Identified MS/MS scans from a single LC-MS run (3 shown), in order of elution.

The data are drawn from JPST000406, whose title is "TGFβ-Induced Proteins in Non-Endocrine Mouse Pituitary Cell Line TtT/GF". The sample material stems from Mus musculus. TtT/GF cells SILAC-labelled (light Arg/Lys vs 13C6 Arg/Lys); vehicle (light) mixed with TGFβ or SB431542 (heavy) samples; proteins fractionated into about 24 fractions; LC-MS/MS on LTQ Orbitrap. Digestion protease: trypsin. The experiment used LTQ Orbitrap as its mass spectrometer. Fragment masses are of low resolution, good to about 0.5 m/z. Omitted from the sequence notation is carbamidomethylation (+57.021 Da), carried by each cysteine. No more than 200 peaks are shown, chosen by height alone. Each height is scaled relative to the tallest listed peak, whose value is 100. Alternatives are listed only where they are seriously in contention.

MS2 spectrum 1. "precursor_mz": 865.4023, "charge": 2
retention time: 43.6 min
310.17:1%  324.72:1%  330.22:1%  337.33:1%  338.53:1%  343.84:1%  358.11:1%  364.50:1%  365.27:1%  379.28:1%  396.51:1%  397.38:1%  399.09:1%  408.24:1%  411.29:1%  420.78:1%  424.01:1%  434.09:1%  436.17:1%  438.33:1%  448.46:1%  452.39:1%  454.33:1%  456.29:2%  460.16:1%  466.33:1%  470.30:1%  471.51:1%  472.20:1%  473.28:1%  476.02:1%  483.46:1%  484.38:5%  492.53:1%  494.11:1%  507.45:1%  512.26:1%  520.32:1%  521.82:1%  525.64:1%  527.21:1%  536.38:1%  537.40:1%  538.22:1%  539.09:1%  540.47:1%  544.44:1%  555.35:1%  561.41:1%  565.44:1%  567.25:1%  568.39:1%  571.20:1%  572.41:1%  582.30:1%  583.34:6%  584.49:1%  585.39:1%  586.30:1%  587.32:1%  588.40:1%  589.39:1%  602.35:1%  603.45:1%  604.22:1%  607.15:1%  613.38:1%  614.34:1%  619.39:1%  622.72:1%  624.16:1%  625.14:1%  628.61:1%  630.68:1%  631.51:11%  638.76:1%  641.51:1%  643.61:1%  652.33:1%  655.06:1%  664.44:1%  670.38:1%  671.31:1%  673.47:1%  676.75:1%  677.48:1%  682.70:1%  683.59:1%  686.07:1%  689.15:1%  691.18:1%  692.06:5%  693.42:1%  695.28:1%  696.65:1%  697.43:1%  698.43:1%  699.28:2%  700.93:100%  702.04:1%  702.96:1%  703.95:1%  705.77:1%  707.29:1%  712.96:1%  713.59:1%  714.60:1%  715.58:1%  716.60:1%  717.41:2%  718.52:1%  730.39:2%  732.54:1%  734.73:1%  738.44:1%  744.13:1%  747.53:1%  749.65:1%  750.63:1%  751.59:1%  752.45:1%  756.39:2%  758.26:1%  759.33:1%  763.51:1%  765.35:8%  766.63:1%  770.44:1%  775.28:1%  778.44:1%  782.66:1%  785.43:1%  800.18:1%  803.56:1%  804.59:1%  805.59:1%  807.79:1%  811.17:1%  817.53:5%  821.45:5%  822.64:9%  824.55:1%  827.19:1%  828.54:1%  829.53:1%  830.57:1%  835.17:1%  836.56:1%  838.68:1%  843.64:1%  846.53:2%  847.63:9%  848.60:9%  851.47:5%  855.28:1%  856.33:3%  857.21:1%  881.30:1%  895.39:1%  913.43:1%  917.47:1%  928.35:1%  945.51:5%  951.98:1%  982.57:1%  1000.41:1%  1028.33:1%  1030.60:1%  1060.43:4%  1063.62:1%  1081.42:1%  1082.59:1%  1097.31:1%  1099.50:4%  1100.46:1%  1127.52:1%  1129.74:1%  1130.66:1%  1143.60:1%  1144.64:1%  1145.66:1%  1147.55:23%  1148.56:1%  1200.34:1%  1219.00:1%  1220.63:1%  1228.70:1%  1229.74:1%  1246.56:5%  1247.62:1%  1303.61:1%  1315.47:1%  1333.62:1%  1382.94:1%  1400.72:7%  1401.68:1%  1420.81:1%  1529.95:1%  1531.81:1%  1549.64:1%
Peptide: AEEPGVSDQSVFSSER[Label:13C(6)]
Confidence: very high, 99%
Also possible: none
Formula: C65[13C]6H110N20O30
From protein: Lamina-associated polypeptide 2, isoforms alpha/zeta (Tmpo, Q61033)
Peak identities: 583.34 b6, 584.49 b6 iso1, 631.51 y5, 692.06 y13-H2O++, 700.93 y13++, 730.39 y6, 765.35 y14++, 817.53 y7, 856.33 p-H2O++, 945.51 y8, 1060.43 y9, 1099.50 b11, 1100.46 b11 iso1, 1147.55 y10, 1148.56 y10 iso1, 1400.72 y13, 1401.68 y13 iso1

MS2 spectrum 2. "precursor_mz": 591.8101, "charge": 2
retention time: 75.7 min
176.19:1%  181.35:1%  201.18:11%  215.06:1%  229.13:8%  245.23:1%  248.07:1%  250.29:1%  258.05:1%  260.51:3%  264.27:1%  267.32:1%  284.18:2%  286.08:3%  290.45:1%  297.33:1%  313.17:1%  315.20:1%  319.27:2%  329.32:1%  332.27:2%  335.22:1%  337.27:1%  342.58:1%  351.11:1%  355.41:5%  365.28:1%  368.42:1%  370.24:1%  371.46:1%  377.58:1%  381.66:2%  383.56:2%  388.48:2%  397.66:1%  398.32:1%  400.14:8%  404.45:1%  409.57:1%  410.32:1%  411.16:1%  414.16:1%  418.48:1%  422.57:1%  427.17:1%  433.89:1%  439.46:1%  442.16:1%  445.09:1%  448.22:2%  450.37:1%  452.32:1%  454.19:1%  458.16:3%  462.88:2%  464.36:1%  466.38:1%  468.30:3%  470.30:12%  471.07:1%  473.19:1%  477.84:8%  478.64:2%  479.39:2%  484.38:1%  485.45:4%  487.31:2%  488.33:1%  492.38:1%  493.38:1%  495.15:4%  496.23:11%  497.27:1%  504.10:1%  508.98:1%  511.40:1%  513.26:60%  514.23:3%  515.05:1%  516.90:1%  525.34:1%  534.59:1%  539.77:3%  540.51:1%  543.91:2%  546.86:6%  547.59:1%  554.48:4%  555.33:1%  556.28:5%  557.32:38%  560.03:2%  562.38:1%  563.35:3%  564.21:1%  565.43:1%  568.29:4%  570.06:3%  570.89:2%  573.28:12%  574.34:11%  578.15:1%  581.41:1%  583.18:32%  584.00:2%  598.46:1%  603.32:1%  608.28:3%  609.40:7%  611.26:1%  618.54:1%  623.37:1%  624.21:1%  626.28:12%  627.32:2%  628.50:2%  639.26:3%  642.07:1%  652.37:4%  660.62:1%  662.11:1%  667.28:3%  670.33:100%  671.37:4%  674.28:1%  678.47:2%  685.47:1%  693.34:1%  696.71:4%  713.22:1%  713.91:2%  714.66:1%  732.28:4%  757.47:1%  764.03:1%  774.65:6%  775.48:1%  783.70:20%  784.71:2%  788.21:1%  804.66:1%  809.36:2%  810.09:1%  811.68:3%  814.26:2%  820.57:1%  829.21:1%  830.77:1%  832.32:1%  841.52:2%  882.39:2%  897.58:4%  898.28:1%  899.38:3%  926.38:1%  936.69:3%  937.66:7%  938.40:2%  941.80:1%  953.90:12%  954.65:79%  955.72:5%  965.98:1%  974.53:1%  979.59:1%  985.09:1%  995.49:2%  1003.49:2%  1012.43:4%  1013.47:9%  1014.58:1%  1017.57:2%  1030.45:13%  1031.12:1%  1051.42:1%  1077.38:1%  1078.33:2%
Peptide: DIGNIISDAMK[Label:13C(6)]
Confidence: very high, 99%
Also possible: none
Formula: C43[13C]6H85N13O18S
From protein: 60 kDa heat shock protein, mitochondrial (Hspd1, P63038)
Peak identities: 201.18 a2, 229.13 b2, 286.08 b3, 400.14 b4, 470.30 y4, 477.84 y9++, 496.23 b5-NH3, 497.27 b5-NH3 iso1, 513.26 b5, 514.23 b5 iso1, 557.32 y5, 583.18 p-H2O++, 608.28 b6-H2O, 609.40 b6-NH3, 626.28 b6, 627.32 b6 iso1, 652.37 y6-H2O, 670.33 y6, 671.37 y6 iso1, 882.39 b9-NH3, 897.58 y8, 899.38 b9, 954.65 y9, 955.72 y9 iso1, 1012.43 b10-H2O, 1013.47 b10-NH3, 1014.58 b10-NH3 iso1, 1030.45 b10

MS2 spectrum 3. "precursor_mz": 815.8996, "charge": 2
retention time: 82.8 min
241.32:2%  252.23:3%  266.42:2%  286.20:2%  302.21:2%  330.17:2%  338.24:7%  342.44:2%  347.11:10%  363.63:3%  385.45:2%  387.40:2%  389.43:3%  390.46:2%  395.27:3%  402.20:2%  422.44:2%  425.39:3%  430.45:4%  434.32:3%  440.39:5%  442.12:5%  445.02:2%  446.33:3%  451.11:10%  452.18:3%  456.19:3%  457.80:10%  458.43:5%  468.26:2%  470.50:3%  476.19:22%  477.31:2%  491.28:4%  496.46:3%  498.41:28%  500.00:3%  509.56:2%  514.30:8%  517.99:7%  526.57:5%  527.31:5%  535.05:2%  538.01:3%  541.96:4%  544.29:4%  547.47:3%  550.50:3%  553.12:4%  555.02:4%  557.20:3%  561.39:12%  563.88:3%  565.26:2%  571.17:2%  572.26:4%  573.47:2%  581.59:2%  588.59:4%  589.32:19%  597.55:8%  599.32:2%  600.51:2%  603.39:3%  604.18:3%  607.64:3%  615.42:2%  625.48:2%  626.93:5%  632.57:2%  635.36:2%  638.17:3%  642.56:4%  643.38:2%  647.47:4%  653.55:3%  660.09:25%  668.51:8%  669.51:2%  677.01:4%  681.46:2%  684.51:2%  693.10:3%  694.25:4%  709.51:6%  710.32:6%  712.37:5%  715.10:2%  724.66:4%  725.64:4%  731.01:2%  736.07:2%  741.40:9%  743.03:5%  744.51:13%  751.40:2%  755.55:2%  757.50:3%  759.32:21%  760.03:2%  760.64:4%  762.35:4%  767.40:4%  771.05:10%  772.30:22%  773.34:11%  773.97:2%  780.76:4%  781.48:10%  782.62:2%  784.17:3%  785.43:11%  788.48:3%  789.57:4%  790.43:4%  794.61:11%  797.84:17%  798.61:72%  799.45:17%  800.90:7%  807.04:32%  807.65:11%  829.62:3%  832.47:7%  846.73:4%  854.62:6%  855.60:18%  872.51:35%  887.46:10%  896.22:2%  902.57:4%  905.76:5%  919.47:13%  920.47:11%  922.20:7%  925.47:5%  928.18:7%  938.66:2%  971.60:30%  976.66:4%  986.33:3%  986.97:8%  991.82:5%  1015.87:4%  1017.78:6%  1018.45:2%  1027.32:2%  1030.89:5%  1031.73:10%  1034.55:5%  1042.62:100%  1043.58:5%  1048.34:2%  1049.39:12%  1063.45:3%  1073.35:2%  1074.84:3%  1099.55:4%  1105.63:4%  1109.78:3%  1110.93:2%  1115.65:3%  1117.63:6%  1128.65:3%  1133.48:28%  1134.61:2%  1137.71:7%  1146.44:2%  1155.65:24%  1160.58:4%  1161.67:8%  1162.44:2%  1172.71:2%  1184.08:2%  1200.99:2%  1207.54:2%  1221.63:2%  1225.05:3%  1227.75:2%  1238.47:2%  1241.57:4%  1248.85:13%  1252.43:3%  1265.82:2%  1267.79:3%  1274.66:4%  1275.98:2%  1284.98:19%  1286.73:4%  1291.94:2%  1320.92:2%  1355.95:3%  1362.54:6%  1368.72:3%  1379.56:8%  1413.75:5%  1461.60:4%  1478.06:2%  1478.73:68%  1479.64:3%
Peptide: CGEEIAVQFVDMVK[Label:13C(6)]
Confidence: very high, 99%
Also possible: none
Formula: C64[13C]6H113N17O23S2
From protein: D-3-phosphoglycerate dehydrogenase (Phgdh, Q61753)
Peak identities: 252.23 y2, 347.11 b3, 476.19 b4, 477.31 b4 iso1, 498.41 y4, 561.39 a5, 589.32 b5, 660.09 b6, 741.40 b7-H2O, 744.51 y6, 759.32 b7, 807.04 p-H2O++, 872.51 y7, 887.46 b8, 971.60 y8, 1034.55 b9, 1042.62 y9, 1043.58 y9 iso1, 1115.65 b10-H2O, 1133.48 b10, 1134.61 b10 iso1, 1137.71 y10-H2O, 1155.65 y10, 1248.85 b11, 1284.98 y11, 1379.56 b12, 1413.75 y12, 1478.73 b13, 1479.64 b13 iso1